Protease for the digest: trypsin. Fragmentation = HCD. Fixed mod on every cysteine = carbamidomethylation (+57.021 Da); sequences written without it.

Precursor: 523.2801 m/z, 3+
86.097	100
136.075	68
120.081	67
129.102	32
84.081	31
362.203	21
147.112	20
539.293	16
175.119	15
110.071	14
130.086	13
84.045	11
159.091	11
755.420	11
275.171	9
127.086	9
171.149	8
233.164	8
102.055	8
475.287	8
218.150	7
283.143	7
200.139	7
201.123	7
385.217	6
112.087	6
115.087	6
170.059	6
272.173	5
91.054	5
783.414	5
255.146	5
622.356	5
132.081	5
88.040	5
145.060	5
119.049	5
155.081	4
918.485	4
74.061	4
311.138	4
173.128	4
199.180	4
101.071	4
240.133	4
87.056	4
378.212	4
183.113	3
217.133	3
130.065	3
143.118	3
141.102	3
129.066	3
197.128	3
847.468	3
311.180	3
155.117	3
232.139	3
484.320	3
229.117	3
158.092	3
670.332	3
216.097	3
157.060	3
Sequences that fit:
#1 LDRPGPFYFISGAK [confident, 99%]
Mods: none
Chemical formula: C75H110N18O19
Precursor error: -0.6 ppm
Intensity explained: 74%
Backbone bonds with an ion: 10 of 13
Observed mass: 1566.818 Da
Order not shown by the fragments: L1-D2, P4-G5, P6-F7
Peak labels: imm(L/I) 86.10, imm(Y) 136.08, imm(F) 120.08, y1-H2O 129.10, imm(K-NH3) 84.08, y4 362.20, y1 147.11, b5 539.29, y1-NH3 130.09, a7 755.42, y3 275.17, int PG-CO 127.09, y5 475.29, y2 218.15, int FY-CO 283.14, y2-H2O 200.14, a2 201.12, b3 385.22, imm(R-NH3) 112.09, b7 783.41, y6 622.36, imm(D) 88.04, int SG 145.06, int PG 155.08, y1++ 74.06, int FY 311.14, int GA-CO 101.07, int GA 129.07, int RPG 311.18, b2 229.12, int SGA 216.10